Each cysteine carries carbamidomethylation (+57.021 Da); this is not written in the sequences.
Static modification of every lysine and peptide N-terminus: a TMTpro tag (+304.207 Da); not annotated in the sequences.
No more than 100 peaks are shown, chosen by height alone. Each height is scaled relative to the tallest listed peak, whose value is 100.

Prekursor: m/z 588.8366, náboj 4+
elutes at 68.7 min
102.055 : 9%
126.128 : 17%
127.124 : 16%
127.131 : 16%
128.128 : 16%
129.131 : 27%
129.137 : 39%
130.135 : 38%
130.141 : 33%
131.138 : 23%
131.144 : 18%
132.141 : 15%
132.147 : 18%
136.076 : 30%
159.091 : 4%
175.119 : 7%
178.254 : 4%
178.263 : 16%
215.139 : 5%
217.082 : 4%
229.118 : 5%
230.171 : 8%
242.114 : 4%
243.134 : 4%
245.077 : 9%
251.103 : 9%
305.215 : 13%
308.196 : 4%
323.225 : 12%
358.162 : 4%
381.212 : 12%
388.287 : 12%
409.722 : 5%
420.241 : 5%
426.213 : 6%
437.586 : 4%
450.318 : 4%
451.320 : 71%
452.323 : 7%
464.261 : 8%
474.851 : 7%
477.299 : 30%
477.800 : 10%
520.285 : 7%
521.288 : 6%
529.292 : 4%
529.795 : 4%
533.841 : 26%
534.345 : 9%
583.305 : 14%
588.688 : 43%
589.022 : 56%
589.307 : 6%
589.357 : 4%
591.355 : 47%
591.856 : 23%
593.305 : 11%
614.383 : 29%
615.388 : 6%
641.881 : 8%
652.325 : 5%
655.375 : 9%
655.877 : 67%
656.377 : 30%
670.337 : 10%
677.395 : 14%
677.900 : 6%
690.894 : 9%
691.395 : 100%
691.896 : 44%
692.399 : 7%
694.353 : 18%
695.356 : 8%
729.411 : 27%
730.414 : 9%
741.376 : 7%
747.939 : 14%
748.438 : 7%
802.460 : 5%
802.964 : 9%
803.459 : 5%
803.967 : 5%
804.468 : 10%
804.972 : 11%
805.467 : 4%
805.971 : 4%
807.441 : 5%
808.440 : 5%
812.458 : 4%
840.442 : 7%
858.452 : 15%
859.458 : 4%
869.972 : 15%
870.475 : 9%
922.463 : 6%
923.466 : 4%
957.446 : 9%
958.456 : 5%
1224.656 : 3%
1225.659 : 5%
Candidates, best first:
1. TDKLDEALEDYK - very strong, 99%
Theoretical neutral mass: 2351.3042 Da | Precursor error: +5.6 ppm | Share of listed intensity explained: 67% | Bonds covered: 9 of 11 | Taxon: Mus musculus | Neutral mass: 2351.317 Da | Order not fixed by the main ion series: T1-K3
Labelled peaks:
- Imm-E, 102.055
- reporter, 126.128
- reporter, 127.124
- reporter, 127.131
- reporter, 128.128
- reporter, 129.131
- reporter, 129.137
- reporter, 130.135
- reporter, 130.141
- reporter, 131.138
- reporter, 131.144
- reporter, 132.141
- reporter, 132.147
- Imm-Y, 136.076
- int. LE-CO, 215.139
- int. DE-CO, 217.082
- int. LD, 229.118
- int. LE, 243.134
- int. DE, 245.077
- whole tag, 305.215
- int. LDE, 358.162
- y1+, 451.320
- y1+ 13C, 452.323
- b3++, 477.299
- b3++ 13C, 477.800
- b4++, 533.841
- b4++ 13C, 534.345
- b5++, 591.355
- b5++ 13C, 591.856
- y2+, 614.383
- y2+ 13C, 615.388
- b6++, 655.877
- b6++ 13C, 656.377
- b7++, 691.395
- b7++ 13C, 691.896
- b7++ 13C2, 692.399
- y3+, 729.411
- y3+ 13C, 730.414
- b8++, 747.939
- b8++ 13C, 748.438
- b9++, 812.458
- y4-H2O+, 840.442
- y4+, 858.452
- y4+ 13C, 859.458
- b10++, 869.972
- b10++ 13C, 870.475

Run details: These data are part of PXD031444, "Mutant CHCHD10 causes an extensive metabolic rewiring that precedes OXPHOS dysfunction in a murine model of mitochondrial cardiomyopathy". Source species: Mus musculus. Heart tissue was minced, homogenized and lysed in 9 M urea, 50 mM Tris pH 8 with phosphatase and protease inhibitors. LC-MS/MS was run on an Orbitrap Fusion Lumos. Recorded for this sample: material: heart. Digestion of the proteins employed trypsin. Instrument: Orbitrap Fusion Lumos (fragmentation by HCD).